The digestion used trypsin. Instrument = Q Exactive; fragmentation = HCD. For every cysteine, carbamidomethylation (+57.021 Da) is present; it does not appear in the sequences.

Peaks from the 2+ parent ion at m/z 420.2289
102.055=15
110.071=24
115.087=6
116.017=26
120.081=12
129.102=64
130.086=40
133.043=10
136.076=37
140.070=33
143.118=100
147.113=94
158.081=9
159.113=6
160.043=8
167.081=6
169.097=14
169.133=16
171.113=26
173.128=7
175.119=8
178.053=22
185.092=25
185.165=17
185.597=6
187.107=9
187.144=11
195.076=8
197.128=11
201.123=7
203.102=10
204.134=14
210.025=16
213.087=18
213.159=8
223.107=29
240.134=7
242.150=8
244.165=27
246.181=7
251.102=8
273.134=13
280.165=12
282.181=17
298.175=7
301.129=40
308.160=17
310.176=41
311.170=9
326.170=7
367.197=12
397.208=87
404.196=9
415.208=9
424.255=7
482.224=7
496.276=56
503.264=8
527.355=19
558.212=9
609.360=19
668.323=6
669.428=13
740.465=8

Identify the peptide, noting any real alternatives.
ETIVSYK, 0.99

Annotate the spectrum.
102.055 → a1+
129.102 → y1-H2O+
130.086 → y1-NH3+
136.076 → Imm-Y
147.113 → y1+
203.102 → a2+
213.087 → b2-H2O+
310.176 → y2+
326.170 → b3-H2O+
397.208 → y3+
496.276 → y4+
609.360 → y5+